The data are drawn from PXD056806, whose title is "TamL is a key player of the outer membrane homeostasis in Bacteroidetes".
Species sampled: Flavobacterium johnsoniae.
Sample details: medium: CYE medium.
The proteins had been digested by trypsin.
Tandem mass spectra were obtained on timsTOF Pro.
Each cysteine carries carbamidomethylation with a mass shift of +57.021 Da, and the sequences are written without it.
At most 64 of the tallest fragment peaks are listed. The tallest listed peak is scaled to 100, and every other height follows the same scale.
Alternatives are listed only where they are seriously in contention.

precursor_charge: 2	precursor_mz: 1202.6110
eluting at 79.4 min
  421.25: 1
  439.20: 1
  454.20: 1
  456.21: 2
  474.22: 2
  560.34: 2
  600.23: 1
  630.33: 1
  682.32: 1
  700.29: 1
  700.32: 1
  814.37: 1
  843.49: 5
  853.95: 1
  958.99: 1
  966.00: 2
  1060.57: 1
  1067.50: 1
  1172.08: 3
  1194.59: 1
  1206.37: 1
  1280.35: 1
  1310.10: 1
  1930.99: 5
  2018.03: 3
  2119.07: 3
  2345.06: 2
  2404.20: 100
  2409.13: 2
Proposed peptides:
#1 GDLTSPEPNFDIQFPSVSNVLK 90%
Modified residues: none | Monoisotopic mass: 2403.1958 Da | Explained intensity: 83% | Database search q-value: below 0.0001 | Order not shown by the fragments: G1-L3, P6-E7, P8-F14, P15-V17, S18-K22
Interpreted peaks: 560.34 -> y5 | 843.49 -> y8 | 1930.99 -> y17 | 966.00 -> y17++ | 2018.03 -> y18 | 2119.07 -> y19 | 474.22 -> b5 | 700.32 -> b7 | 456.21 -> b5-H2O | 682.32 -> b7-H2O | 2404.20 -> prec